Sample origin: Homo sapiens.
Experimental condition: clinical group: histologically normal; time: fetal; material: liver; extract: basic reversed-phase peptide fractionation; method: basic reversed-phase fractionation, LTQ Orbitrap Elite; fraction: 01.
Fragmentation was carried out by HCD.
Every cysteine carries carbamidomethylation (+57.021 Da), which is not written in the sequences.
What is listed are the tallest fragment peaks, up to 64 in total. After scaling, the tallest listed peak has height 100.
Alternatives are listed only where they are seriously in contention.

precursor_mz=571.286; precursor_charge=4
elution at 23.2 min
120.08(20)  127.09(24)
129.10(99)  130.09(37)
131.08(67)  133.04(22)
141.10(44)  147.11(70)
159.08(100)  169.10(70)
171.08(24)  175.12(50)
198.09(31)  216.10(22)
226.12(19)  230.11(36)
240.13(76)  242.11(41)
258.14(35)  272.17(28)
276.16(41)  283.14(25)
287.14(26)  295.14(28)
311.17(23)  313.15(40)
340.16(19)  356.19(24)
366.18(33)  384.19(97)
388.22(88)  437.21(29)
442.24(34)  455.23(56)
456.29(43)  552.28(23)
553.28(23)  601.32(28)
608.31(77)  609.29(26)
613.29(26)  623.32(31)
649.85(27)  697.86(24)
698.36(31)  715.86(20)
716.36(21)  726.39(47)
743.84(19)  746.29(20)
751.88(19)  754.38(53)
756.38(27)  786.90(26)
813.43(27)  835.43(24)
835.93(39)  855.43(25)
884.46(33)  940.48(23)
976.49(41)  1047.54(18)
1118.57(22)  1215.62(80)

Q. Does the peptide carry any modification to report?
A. Negative.

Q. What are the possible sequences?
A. SAAPGSAAPAAGSAPAAAEEKKDEK
How sure: 0.98

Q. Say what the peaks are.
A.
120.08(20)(n/a)  127.09(24)(n/a)
129.10(99)(y1-H2O)  130.09(37)(y1-NH3)
131.08(67)(a2)  133.04(22)(n/a)
141.10(44)(n/a)  147.11(70)(y1)
159.08(100)(b2)  169.10(70)(n/a)
171.08(24)(n/a)  175.12(50)(n/a)
198.09(31)(int. GSA-H2O)  216.10(22)(int. GSA)
226.12(19)(int. APG)  230.11(36)(b3)
240.13(76)(int. AAP)  242.11(41)(int. PGS)
258.14(35)(y2-H2O)  272.17(28)(n/a)
276.16(41)(y2)  283.14(25)(n/a)
287.14(26)(int. GSAA)  295.14(28)(n/a)
311.17(23)(int. AAPA)  313.15(40)(int. APGS)
340.16(19)(n/a)  356.19(24)(a5)
366.18(33)(b5-H2O)  384.19(97)(b5)
388.22(88)(n/a)  437.21(29)(n/a)
442.24(34)(n/a)  455.23(56)(int. PAAGSA)
456.29(43)(n/a)  552.28(23)(n/a)
553.28(23)(n/a)  601.32(28)(n/a)
608.31(77)(y11 2+)  609.29(26)(n/a)
613.29(26)(b8)  623.32(31)(n/a)
649.85(27)(n/a)  697.86(24)(n/a)
698.36(31)(n/a)  715.86(20)(y14 2+)
716.36(21)(y14 2+ isotope)  726.39(47)(n/a)
743.84(19)(n/a)  746.29(20)(n/a)
751.88(19)(n/a)  754.38(53)(n/a)
756.38(27)(n/a)  786.90(26)(y16 2+)
813.43(27)(n/a)  835.43(24)(y17 2+)
835.93(39)(y17 2+ isotope)  855.43(25)(n/a)
884.46(33)(n/a)  940.48(23)(n/a)
976.49(41)(y8)  1047.54(18)(y9)
1118.57(22)(y10)  1215.62(80)(y11)

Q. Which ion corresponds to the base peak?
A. The annotation at m/z 159.08 is b2, which stands for the first 2 residues (SA), charge 1+.

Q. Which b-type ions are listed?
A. b2, b3, b5 and b8.